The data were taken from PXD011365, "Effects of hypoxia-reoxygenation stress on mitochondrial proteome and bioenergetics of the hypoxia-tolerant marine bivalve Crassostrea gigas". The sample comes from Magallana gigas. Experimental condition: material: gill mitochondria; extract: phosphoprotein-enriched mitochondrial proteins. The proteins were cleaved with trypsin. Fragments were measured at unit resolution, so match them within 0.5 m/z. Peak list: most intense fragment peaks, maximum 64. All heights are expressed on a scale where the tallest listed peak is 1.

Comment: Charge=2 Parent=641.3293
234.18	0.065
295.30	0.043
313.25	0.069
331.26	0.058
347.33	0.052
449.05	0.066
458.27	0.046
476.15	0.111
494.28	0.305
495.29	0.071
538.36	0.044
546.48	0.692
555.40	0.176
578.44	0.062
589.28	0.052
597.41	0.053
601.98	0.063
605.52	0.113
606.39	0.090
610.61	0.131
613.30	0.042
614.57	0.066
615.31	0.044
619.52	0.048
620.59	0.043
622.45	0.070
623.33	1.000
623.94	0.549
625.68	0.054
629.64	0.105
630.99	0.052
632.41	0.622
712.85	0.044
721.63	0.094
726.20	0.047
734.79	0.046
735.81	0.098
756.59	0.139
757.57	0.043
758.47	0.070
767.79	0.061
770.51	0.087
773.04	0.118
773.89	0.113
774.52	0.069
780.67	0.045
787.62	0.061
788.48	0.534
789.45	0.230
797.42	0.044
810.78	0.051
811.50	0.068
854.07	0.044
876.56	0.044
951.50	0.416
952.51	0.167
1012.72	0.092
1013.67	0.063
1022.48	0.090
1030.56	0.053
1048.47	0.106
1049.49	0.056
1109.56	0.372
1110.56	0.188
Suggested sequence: ATSAYFFFLSK, 99%
PTMs: none
Molecular formula: C64H88N12O16
Theoretical neutral mass: 1280.6441 Da
Precursor error: -0.1 ppm
Cleavages seen: 7 of 10
Residues whose order the peaks leave open: A1-T2, S10-K11
Assignments: b6-H2O (623.33), y9-H2O 2+ (546.48), parent-H2O 2+ (632.41), y6 (788.48), y7 (951.50), y9 (1109.56), y4 (494.28), y6 iso1 (789.45), y9 iso1 (1110.56), y9 2+ (555.40), y7 iso1 (952.51), b5-H2O or y7 2+ (476.15), b9 (1048.47), y8 (1022.48), y4 iso1 (495.29), b4-H2O (313.25), y2 (234.18), b4 (331.26), b9 iso1 (1049.49), b9-H2O (1030.56), y3 (347.33), a6 (613.30)